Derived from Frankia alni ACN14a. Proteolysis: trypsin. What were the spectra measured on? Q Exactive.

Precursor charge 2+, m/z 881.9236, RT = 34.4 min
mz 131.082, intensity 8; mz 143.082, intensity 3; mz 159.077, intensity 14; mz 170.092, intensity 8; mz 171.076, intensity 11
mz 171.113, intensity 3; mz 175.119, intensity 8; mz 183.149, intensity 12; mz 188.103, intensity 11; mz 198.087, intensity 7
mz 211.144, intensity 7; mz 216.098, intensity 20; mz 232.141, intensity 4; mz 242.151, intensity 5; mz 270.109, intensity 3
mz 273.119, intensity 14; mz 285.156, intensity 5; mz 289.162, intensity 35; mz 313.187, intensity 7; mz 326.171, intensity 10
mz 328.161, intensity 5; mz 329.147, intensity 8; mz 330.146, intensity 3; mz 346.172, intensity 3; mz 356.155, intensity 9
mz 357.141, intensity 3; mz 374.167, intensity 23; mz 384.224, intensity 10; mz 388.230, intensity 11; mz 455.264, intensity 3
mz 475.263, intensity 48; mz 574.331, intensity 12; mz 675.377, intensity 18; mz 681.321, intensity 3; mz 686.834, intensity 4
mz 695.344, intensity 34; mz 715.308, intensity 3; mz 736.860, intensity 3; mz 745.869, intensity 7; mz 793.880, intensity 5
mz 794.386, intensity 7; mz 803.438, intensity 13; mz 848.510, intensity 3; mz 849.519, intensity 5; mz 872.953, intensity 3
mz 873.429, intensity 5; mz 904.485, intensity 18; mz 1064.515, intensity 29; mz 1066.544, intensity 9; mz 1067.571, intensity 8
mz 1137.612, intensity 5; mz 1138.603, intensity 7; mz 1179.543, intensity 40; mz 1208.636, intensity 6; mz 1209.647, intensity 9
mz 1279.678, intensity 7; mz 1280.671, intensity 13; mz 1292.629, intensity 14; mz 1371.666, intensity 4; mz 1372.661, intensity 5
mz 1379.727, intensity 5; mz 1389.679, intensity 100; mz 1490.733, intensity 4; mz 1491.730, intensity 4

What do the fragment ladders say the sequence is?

Neutral mass 1761.833 Da (precursor m/z 881.9236, 2+).

y series, read from the C-terminus, starting from water plus a proton (19.018):
y1 175.119: +156.101 = R
y2 232.141: +57.022 = G
y3 289.162: +57.021 = G
y4 388.230: +99.068 = V
y5 475.263: +87.033 = S
y6 574.331: +99.068 = V
y7 675.377: +101.046 = T
y8 803.438: +128.061 = Q
y9 904.485: +101.047 = T
y10 1064.515: +160.030 = C(+57.02)
y11 1179.543: +115.028 = D
y12 1292.629: +113.086 = L/I
y13 1389.679: +97.050 = P
y14 1490.733: +101.054 = T
Last y -> MH+ (whole peptide): 272.11 = residues not identified by this step

b series, reading in from the N-terminus, initial value a proton (1.007):
b2 159.077: +158.070 = maybe A + S, or G + T; order not shown
b3 273.119: +114.042 = N
b4 374.167: +101.048 = T

Putting the steps together: (158.070 Da)NTPLDC(cam)TQTVSVGGR. This is not a full sequence. L = Leu or Ile.

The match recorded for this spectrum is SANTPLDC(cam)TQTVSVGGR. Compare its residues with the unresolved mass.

158.070 = SA (calculated 158.069)
Total: 1761.832 Da calculated, 1761.833 Da from the precursor.

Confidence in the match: 0.99
Fragment matches:
175.119: y1
232.141: y2
289.162: y3
388.230: y4
475.263: y5
574.331: y6
675.377: y7
803.438: y8
904.485: y9
1064.515: y10
1179.543: y11
1292.629: y12
1389.679: y13
695.344: y13²⁺
1490.733: y14
745.869: y14²⁺
159.077: b2
273.119: b3
374.167: b4
1371.666: y13-H2O
1372.661: y13-NH3
686.834: y13-NH3²⁺
736.860: y14-H2O²⁺
793.880: y15-H2O²⁺
356.155: b4-H2O
357.141: b4-NH3
681.321: b7-H2O
131.082: a2
346.172: a4
183.149: int(PL-CO)
188.103: int(NT-CO)
198.087: int(NT-H2O)
211.144: int(PL)
216.098: int(NT)
326.171: int(PLD)
715.308: int(PLDC(cam)TQ)
794.386: y15-H2O²⁺+i
1491.730: y14+i